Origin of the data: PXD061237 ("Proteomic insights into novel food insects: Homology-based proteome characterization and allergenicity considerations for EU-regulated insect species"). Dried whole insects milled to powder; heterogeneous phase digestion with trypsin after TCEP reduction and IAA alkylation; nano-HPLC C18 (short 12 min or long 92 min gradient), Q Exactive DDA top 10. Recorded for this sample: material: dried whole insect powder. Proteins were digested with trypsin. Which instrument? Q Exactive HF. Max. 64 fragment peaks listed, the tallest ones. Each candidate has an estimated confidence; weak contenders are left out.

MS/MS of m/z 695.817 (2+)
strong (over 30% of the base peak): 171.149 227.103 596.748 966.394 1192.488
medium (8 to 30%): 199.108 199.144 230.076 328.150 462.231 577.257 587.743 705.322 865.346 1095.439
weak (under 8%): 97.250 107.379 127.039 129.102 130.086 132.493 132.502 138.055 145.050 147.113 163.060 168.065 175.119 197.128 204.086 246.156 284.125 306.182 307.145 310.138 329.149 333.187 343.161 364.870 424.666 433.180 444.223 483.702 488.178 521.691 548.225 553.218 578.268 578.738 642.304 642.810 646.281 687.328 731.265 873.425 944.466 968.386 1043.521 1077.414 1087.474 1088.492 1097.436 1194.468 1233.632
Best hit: VVPETC(+57.02)QDESAR
Match probability: 0.99
Molecular formula: C55H91N17O23S | Monoisotopic mass: 1389.6194 Da | Intensity explained: 81% | Bond coverage: 11 of 11 | Source protein: Vitellogenin A (VgA, A0A1L5LBJ0) | Position in protein: 1180-1191 | Neutral mass: 1389.619 Da | Cleavage: one end was not made by the enzyme | Order not shown by the fragments: none
Identified fragments: 175.119 is y1, 246.156 is y2, 333.187 is y3, 462.231 is y4, 577.257 is y5, 705.322 is y6, 865.346 is y7, 433.180 is y7++, 966.394 is y8, 483.702 is y8++, 1095.439 is y9, 548.225 is y9++, 1192.488 is y10, 596.748 is y10++, 646.281 is y11++, 199.144 is b2, 444.223 is y4-H2O, 424.666 is y7-NH3++, 587.743 is y10-H2O++, 171.149 is a2, 197.128 is internal-VP, 199.108 is internal-PE-CO, 227.103 is internal-PE, 310.138 is internal-PET-H2O, 328.150 is internal-PET, 488.178 is internal-PETC(+57.02), 731.265 is internal-PETC(+57.02)QD